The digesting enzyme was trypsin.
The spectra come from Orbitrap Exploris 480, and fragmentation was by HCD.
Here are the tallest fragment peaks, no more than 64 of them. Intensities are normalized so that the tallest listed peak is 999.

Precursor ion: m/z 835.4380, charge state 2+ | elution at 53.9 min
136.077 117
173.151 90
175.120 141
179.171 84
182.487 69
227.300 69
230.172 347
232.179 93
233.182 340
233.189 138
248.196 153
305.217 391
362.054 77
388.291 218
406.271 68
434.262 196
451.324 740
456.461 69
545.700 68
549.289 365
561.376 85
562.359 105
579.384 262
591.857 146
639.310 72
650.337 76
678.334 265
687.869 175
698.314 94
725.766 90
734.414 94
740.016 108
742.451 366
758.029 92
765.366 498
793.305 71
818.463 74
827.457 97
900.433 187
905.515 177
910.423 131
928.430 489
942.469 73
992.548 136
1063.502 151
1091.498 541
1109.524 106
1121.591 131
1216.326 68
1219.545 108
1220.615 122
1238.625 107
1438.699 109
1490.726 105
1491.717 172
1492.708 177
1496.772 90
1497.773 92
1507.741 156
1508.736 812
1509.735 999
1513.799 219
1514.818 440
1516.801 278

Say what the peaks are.
136.08 [Y immonium]; 305.22 [intact tag]; 406.27 [a1]; 434.26 [b1]; 451.32 [y1]; 549.29 [b2]; 561.38 [y2-H2O]; 562.36 [y2-NH3]; 579.38 [y2]; 650.34 [a3]; 678.33 [b3]; 742.45 [y3]; 765.37 [b4]; 900.43 [a5]; 905.52 [y4]; 910.42 [b5-H2O]; 928.43 [b5]; 992.55 [y5]; 1063.50 [a6]; 1091.50 [b6]; 1121.59 [y6]; 1219.55 [b7]

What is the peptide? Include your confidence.
#1 [TMTpro]-EDESYYQK[TMTpro] (high, 99%)

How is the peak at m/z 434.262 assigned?
m/z 434.262 represents b1, namely the first residue (E), charge 1+.

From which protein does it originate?
Nostrin (Nostrin, Q6WKZ7), residues 183 to 190.

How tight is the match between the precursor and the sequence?
The computed m/z is 835.4319; the error is therefore +7.3 ppm.

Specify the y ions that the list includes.
y1, y2, y3, y4, y5 and y6.